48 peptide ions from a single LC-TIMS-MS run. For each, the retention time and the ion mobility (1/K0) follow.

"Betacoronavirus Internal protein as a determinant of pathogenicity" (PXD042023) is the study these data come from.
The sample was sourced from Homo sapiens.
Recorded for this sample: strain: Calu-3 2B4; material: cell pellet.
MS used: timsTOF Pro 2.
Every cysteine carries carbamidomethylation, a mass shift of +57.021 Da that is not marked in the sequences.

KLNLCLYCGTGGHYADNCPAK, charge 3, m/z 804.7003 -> 1/K0 1.012, RT 28.0 min
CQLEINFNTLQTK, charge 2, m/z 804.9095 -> 1/K0 1.081, RT 40.1 min
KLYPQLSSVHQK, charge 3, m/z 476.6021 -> 1/K0 0.809, RT 16.1 min
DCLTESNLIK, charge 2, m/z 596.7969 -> 1/K0 0.932, RT 30.6 min
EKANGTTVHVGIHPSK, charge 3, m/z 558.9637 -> 1/K0 0.823, RT 11.1 min
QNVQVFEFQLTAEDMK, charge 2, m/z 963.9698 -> 1/K0 1.164, RT 45.5 min
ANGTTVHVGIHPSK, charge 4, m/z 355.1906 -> 1/K0 0.742, RT 12.4 min
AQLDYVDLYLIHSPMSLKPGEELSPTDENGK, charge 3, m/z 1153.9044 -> 1/K0 1.206, RT 47.4 min
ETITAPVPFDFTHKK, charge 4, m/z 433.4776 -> 1/K0 0.744, RT 35.7 min
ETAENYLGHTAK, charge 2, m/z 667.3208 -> 1/K0 0.983, RT 15.8 min
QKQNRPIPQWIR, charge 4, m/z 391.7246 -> 1/K0 0.760, RT 20.7 min
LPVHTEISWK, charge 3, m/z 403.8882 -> 1/K0 0.781, RT 28.7 min
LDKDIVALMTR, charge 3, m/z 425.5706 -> 1/K0 0.764, RT 36.9 min
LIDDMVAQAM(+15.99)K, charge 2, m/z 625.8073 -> 1/K0 0.952, RT 30.9 min
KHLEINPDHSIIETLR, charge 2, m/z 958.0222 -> 1/K0 1.129, RT 29.7 min
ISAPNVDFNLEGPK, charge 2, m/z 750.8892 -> 1/K0 1.025, RT 39.6 min
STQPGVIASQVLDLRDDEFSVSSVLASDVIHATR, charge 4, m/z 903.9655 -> 1/K0 1.110, RT 53.0 min
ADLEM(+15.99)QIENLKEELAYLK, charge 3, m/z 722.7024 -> 1/K0 0.927, RT 51.0 min
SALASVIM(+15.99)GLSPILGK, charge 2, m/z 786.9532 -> 1/K0 1.052, RT 51.8 min
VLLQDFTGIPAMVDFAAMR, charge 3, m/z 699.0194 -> 1/K0 1.007, RT 55.5 min
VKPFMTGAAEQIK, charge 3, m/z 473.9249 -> 1/K0 0.818, RT 24.9 min
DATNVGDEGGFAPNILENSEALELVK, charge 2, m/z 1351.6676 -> 1/K0 1.360, RT 51.8 min
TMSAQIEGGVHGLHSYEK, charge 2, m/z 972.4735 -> 1/K0 1.229, RT 24.4 min
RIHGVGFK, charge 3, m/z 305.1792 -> 1/K0 0.706, RT 8.4 min
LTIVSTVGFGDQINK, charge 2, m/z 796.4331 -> 1/K0 1.080, RT 41.0 min
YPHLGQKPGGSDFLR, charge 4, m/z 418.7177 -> 1/K0 0.791, RT 25.9 min
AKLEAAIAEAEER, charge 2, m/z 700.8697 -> 1/K0 0.991, RT 25.0 min
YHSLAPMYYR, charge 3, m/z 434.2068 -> 1/K0 0.750, RT 24.5 min
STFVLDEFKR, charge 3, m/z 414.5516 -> 1/K0 0.756, RT 33.5 min
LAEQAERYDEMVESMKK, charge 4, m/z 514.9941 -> 1/K0 0.808, RT 29.7 min
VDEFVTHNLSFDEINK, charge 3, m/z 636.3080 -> 1/K0 0.852, RT 38.6 min
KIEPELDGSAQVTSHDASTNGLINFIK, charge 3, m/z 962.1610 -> 1/K0 1.068, RT 40.6 min
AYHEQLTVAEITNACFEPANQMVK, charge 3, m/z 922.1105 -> 1/K0 1.026, RT 41.6 min
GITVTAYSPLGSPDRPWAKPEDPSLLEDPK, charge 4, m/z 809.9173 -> 1/K0 1.043, RT 42.3 min
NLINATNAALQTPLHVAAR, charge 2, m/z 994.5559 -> 1/K0 1.270, RT 40.2 min
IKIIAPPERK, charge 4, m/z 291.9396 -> 1/K0 0.675, RT 16.2 min
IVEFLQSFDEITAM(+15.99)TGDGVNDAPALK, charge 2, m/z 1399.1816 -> 1/K0 1.405, RT 52.0 min
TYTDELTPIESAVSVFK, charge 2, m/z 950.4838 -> 1/K0 1.166, RT 50.6 min
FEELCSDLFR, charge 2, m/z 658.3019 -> 1/K0 0.991, RT 40.9 min
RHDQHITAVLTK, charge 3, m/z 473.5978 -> 1/K0 0.775, RT 11.6 min
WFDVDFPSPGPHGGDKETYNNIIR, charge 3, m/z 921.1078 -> 1/K0 1.025, RT 42.4 min
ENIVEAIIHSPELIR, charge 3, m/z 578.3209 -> 1/K0 0.880, RT 49.6 min
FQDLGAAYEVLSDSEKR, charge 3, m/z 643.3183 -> 1/K0 0.953, RT 39.9 min
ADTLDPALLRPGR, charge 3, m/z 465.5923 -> 1/K0 0.854, RT 31.6 min
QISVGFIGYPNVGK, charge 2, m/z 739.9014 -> 1/K0 1.031, RT 41.7 min
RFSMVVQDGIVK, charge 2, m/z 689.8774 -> 1/K0 0.978, RT 30.8 min
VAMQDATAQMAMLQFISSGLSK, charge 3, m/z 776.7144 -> 1/K0 0.924, RT 53.9 min
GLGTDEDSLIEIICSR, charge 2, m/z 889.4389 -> 1/K0 1.102, RT 48.7 min